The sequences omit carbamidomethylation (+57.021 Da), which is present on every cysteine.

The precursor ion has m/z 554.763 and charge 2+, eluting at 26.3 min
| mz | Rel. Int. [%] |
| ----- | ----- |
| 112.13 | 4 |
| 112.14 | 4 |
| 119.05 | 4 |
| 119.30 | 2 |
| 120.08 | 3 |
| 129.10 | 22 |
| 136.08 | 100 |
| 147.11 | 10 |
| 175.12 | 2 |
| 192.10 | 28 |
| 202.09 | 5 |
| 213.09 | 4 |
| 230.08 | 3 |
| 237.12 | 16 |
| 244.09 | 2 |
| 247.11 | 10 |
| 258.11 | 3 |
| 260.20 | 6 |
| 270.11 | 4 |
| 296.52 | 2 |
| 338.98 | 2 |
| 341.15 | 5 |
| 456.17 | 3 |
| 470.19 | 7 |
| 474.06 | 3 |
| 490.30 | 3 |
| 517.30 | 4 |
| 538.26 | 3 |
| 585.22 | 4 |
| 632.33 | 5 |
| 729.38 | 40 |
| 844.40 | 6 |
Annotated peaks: 147.11 y1 +K; 260.20 y2 +L; 517.30 y5 +GAE; 632.33 y6 +D; 729.38 y7 +P; 844.40 y8 +D; 129.10 y1-18; 247.11 b2-18; 237.12 a2; 213.09 internal-DP; 244.09 internal-DGA; 258.11 internal-GAE; 270.11 internal-PDG; 341.15 internal-PDGA; 470.19 internal-PDGAE; 136.08 imm Y
Putative peptide: YTDPDGAELK, probability 99%
Calculated monoisotopic mass: 1107.5084 Da
Share of listed intensity explained: 76%
Bond coverage: 6 of 9
Observed mass: 1107.511 Da
Order not shown by the fragments: Y1-T2, G6-E8

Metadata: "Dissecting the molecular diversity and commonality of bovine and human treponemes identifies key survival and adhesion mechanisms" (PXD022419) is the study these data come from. Experimental condition: organism: Treponema pedis; material: cell pellet. Protease for the digest: trypsin. The experiment used Q Exactive as its mass spectrometer.